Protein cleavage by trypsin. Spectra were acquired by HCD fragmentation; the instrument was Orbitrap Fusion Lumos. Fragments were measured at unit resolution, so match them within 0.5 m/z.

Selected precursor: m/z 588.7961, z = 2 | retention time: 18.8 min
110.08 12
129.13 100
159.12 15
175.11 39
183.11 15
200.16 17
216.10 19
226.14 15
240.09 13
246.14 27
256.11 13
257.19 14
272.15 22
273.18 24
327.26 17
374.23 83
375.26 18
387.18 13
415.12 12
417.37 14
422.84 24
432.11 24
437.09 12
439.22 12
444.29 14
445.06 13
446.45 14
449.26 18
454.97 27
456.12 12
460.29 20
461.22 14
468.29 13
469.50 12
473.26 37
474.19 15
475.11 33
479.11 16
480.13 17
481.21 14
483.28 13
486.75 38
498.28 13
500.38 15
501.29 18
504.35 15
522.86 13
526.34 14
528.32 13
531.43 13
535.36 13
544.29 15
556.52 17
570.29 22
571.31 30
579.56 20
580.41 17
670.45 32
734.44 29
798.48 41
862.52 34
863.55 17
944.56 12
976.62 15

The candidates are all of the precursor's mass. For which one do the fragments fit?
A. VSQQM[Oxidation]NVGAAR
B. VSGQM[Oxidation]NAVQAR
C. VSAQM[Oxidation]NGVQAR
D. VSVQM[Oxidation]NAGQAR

Answer: A (VSQQM[Oxidation]NVGAAR). In terms of matched b and y ions, the counts are 7 for A, 5 for B, 5 for C and 4 for D.

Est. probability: 98%
Assignments:
159.12: a2
175.11: y1
246.14: y2
374.23: y4
375.26: y4 M+1
473.26: y5
474.19: y5 M+1
570.29: y6-NH3
734.44: y7
862.52: y8
863.55: y8 M+1